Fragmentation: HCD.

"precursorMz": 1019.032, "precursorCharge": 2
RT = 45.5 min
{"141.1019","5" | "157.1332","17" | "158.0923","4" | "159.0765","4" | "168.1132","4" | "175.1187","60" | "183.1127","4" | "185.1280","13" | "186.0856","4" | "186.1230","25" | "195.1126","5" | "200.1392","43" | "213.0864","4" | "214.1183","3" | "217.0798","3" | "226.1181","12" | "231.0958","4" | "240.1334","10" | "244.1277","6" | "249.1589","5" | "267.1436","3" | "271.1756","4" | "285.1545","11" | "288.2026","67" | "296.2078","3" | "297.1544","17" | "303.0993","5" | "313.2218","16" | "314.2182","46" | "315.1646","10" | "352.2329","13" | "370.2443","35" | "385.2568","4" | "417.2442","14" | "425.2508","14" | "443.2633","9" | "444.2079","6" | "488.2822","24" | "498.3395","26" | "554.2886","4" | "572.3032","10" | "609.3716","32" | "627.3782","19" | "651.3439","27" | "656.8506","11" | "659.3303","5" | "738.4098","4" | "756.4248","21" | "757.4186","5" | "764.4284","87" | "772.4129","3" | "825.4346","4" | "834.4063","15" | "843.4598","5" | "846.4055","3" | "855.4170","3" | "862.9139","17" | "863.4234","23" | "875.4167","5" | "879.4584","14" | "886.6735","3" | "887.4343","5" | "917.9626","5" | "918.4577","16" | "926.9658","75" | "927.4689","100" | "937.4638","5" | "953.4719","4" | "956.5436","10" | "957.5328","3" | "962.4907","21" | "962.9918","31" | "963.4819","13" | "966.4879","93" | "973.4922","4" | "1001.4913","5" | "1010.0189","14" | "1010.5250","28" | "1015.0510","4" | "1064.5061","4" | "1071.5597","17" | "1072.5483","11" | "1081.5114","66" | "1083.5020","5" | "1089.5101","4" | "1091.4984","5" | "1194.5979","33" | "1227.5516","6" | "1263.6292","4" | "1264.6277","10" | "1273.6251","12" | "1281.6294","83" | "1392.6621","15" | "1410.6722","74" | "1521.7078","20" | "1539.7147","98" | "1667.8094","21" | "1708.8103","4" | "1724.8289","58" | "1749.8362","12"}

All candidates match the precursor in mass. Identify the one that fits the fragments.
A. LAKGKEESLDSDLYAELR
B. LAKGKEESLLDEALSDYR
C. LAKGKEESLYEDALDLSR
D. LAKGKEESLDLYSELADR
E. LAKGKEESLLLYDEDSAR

Option A, LAKGKEESLDSDLYAELR. Totals of matched b and y ions: 30 for A, 20 for B, 21 for C, 22 for D and 20 for E.

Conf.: 99%
Annotation: a2 at 157.1332, y1-NH3 at 158.0923, y1 at 175.1187, b2 at 185.1280, int(KG) at 186.1230, int(AK) at 200.1392, int(ES) at 217.0798, y2-NH3 at 271.1756, y2 at 288.2026, int(GKE-H2O) at 297.1544, b3 at 313.2218, int(KGK) at 314.2182, int(GKE) at 315.1646, b4-H2O at 352.2329, b4 at 370.2443, int(AKGK) at 385.2568, y3 at 417.2442, int(KGKE) at 443.2633, int(GKEE) at 444.2079, y4 at 488.2822, b5 at 498.3395, b6-H2O at 609.3716, b6 at 627.3782, y5 at 651.3439, b7-H2O at 738.4098, b7 at 756.4248, y6 at 764.4284, y14(2+) at 834.4063, b8 at 843.4598, y15(2+) at 862.9139, y15(2+) M+1 at 863.4234, y7 at 879.4584, y16-H2O(2+) at 917.9626, y16-NH3(2+) at 918.4577, y16(2+) at 926.9658, y16(2+) M+1 at 927.4689, y17-H2O(2+) at 953.4719, b9 at 956.5436, y17(2+) at 962.4907, y17(2+) M+1 at 962.9918, y8 at 966.4879, p-H2O(2+) at 1010.0189, p-H2O(2+) M+1 at 1010.5250, b10 at 1071.5597, y9 at 1081.5114, y10 at 1194.5979, y11-H2O at 1263.6292, b12 at 1273.6251, y11 at 1281.6294, y12-H2O at 1392.6621, y12 at 1410.6722, y13-H2O at 1521.7078, y13 at 1539.7147, y14 at 1667.8094, y15 at 1724.8289, b16 at 1749.8362